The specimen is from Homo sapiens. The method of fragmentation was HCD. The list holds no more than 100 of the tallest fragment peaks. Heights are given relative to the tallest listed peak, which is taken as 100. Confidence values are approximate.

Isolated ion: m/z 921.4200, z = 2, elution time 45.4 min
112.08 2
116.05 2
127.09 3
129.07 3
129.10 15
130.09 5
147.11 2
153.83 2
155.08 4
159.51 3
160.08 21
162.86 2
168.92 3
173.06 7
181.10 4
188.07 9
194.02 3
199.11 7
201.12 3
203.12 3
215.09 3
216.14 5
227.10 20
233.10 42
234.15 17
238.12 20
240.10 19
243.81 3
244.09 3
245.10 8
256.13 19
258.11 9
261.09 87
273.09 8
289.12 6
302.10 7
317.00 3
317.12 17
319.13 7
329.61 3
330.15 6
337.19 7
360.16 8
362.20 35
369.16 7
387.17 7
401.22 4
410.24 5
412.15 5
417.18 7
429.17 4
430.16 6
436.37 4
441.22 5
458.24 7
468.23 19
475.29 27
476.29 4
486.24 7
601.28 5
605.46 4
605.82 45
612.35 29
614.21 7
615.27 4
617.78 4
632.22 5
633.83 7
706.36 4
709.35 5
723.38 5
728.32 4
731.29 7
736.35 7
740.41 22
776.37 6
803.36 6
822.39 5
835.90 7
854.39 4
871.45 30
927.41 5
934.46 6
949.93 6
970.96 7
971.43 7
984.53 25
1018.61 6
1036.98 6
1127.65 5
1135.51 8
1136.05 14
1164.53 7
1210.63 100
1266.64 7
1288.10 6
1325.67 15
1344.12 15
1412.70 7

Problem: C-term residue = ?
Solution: Lysine, K.

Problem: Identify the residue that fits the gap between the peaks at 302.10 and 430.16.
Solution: The gap is 128.06, which matches glutamine (Q), residue mass 128.06.

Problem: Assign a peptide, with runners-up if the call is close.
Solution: GDEQSDPELMQHLGASK
Match confidence: 99%

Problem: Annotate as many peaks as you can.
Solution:
mz,ion
129.10,y1-H2O
130.09,y1-NH3
147.11,y1
173.06,b2
216.14,y2-H2O
234.15,y2
302.10,b3
362.20,y4
412.15,b4-H2O
430.16,b4
475.29,y5
605.82,y11++
612.35,y6
614.21,b6-H2O
632.22,b6
723.38,y7-NH3
740.41,y7
871.45,y8
984.53,y9
1210.63,y11
1325.67,y12
1412.70,y13

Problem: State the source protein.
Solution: GTP cyclohydrolase 1 feedback regulatory protein (GCHFR, P30047), residues 20 to 36.

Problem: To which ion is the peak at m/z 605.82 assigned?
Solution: m/z 605.82: y11++, the last 11 residues (PELMQHLGASK), charge 2+.